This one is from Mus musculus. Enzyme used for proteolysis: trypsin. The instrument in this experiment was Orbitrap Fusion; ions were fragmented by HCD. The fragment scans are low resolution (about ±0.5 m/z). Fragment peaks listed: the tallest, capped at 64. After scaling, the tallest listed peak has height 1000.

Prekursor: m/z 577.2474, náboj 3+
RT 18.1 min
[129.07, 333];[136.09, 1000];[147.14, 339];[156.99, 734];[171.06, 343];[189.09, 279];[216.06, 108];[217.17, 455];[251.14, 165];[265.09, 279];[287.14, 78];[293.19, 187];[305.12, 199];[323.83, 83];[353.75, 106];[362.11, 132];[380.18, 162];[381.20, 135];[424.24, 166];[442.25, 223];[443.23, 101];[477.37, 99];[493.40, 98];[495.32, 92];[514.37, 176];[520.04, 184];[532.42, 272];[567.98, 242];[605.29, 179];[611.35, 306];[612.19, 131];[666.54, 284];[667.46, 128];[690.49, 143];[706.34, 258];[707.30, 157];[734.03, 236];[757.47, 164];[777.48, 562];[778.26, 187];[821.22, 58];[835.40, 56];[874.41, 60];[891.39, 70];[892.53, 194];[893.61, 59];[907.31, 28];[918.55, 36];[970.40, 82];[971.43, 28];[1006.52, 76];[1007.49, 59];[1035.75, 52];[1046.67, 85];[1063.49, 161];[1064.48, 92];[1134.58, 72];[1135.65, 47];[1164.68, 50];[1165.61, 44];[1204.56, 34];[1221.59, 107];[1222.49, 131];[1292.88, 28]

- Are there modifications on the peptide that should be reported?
  No modifications to list.

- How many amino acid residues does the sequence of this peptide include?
  16 residues long.

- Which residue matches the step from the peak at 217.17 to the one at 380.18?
  The gap equals 163.01 and corresponds to tyrosine (Y), which has a residue mass of 163.06.

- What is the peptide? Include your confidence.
  TDYESAGDNATYHGTK
Confidence: very high, 99%

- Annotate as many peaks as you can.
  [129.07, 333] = y1-H2O;[136.09, 1000] = imm(Y);[147.14, 339] = y1;[156.99, 734] = ?;[171.06, 343] = ?;[189.09, 279] = a2;[216.06, 108] = ?;[217.17, 455] = b2;[251.14, 165] = ?;[265.09, 279] = ?;[287.14, 78] = y3-H2O;[293.19, 187] = ?;[305.12, 199] = y3;[323.83, 83] = ?;[353.75, 106] = ?;[362.11, 132] = b3-H2O;[380.18, 162] = b3;[381.20, 135] = ?;[424.24, 166] = y4-H2O;[442.25, 223] = y4;[443.23, 101] = ?;[477.37, 99] = b9²⁺;[493.40, 98] = ?;[495.32, 92] = ?;[514.37, 176] = ?;[520.04, 184] = ?;[532.42, 272] = y10²⁺;[567.98, 242] = y11²⁺;[605.29, 179] = y5;[611.35, 306] = y12²⁺;[612.19, 131] = ?;[666.54, 284] = ?;[667.46, 128] = ?;[690.49, 143] = ?;[706.34, 258] = y6;[707.30, 157] = ?;[734.03, 236] = ?;[757.47, 164] = y14²⁺;[777.48, 562] = y7;[778.26, 187] = ?;[821.22, 58] = b8-H2O;[835.40, 56] = ?;[874.41, 60] = y8-NH3;[891.39, 70] = y8;[892.53, 194] = ?;[893.61, 59] = ?;[907.31, 28] = ?;[918.55, 36] = ?;[970.40, 82] = ?;[971.43, 28] = ?;[1006.52, 76] = y9;[1007.49, 59] = y9+i;[1035.75, 52] = ?;[1046.67, 85] = ?;[1063.49, 161] = y10;[1064.48, 92] = y10+i;[1134.58, 72] = y11;[1135.65, 47] = y11+i;[1164.68, 50] = ?;[1165.61, 44] = ?;[1204.56, 34] = y12-NH3;[1221.59, 107] = y12;[1222.49, 131] = ?;[1292.88, 28] = ?

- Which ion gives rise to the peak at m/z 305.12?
  Ion y3 is the peak at m/z 305.12: the last 3 residues (GTK), charge 1+.

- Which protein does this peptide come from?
  Catenin delta-2 (Ctnnd2, Q3USD8), residues 493 to 508.